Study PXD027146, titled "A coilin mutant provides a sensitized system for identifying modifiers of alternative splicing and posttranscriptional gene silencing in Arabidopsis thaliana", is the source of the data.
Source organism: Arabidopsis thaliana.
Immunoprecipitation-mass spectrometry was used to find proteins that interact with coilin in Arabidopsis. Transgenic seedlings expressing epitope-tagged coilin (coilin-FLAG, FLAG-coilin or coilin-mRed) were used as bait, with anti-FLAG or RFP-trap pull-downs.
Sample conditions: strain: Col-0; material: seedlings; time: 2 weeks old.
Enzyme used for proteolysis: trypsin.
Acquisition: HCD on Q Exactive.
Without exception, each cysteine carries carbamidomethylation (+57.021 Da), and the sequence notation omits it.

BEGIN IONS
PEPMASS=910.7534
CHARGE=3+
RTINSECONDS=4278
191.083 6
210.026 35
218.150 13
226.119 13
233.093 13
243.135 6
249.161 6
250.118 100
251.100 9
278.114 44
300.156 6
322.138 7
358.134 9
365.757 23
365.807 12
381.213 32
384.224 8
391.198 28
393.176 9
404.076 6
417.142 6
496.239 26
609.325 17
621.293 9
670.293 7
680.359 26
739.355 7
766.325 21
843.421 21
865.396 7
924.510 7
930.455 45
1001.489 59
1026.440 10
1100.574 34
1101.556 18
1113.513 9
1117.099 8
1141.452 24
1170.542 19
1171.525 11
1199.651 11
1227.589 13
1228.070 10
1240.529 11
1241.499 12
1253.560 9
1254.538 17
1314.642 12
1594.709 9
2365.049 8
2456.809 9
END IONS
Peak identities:
218.15: y2
381.21: y3
496.24: y4
609.33: y5
680.36: y6
843.42: y7
930.46: y8
1001.49: y9
1100.57: y10
1199.65: y11
1314.64: y12
739.36: y13²⁺
1170.54: y21²⁺
278.11: b2
391.20: b3
1253.56: b11
766.33: b13²⁺
865.40: b15²⁺
250.12: a2
233.09: internal SY-H2O
251.10: internal SY
300.16: internal AID
322.14: internal ASY
358.13: internal N(deam)GGQ
393.18: internal ASYA
Candidate: NYIN(deam)GGQFDKDYDVVASYAIDYAK (confidence 55%) / NYINGGQ(deam)FDKDYDVVASYAIDYAK (confidence 40%)
These differ only in where the modification sits.
Observed mass: 2729.238 Da